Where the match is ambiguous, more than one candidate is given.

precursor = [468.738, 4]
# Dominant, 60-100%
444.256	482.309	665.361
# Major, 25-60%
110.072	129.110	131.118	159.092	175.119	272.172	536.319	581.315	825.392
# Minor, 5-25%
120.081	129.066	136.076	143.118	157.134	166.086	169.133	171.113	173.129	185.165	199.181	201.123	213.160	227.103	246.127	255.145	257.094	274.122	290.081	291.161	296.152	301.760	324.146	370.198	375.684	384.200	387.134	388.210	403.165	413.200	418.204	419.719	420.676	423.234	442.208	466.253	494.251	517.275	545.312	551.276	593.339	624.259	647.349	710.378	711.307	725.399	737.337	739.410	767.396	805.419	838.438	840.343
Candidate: HHLYC[Carbamidomethyl]EPPVEQPLPR
Match confidence: firm, 99%
Modifications: carbamidomethylation on C5; Chemical formula: C84H126N24O23S; Monoisotopic mass: 1870.9148 Da; Explained intensity: 29%; Backbone bonds with an ion: 8 of 14; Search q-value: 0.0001; Stretches of unproven order: H1-L3, P7-V9, E10-Q11, P12-L13
Peaks accounted for:
ion	m/z
y(1) +R	175.119
y(2) +P	272.172
y(4) +PL	482.309
y(6) +EQ	739.410
y(10)++	581.315
b(3) +HHL	388.210
b(4) +Y	551.276
b(5) +C[Carbamidomethyl]	711.307
b(6) +E	840.343
b(6)++	420.676
y(2)-NH3	255.145
y(5)-NH3	593.339
b(3)-H2O	370.198
internal-C[Carbamidomethyl]EP	387.134
imm(H)	110.072
imm(Y)	136.076

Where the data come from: This one is from Homo sapiens. Experimental condition: material: brain tissue, entorhinal cortex; clinical group: Alzheimer's disease (Braak stage III-IV); extract: NAS-d3 chemical acetylation, unenriched peptides (global proteome and acetylome). Protein digestion was performed with trypsin. MS/MS on Q Exactive HF, fragmentation by HCD.